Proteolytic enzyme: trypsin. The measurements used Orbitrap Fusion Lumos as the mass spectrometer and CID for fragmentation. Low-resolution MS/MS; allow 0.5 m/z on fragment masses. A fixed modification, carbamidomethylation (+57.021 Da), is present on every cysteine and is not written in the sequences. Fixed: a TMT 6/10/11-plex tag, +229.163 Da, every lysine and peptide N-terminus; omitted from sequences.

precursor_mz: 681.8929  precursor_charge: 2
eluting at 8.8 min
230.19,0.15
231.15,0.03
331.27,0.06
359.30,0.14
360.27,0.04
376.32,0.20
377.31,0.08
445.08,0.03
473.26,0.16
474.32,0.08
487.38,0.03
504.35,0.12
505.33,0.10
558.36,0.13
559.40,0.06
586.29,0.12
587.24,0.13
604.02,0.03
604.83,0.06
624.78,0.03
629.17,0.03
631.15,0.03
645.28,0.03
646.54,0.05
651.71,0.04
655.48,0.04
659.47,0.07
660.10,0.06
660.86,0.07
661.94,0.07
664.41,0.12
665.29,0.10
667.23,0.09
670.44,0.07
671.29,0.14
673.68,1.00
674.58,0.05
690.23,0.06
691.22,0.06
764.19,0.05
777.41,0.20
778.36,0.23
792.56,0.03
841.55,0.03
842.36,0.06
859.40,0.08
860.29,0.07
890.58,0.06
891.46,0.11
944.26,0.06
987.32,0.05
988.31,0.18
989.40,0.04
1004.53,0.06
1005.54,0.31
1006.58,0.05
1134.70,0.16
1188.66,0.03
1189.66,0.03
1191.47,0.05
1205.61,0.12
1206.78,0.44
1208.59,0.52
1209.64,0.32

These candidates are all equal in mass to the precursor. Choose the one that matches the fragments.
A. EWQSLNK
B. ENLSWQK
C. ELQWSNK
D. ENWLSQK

Option B, ENLSWQK. Matches among the b and y ions: 6 for A, 12 for B, 5 for C and 9 for D.

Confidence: confident
Matched peaks: a1 (331.27); b1 or y1-NH3 (359.30); y1 (376.32); b2 (473.26); y2-NH3 (487.38); y2 (504.35); a3 (558.36); b3 (586.29); b4-H2O (655.48); y4 (777.41); b5-H2O (841.55); b5-NH3 (842.36); b5 (859.40); y5 (890.58); y6 (1004.53)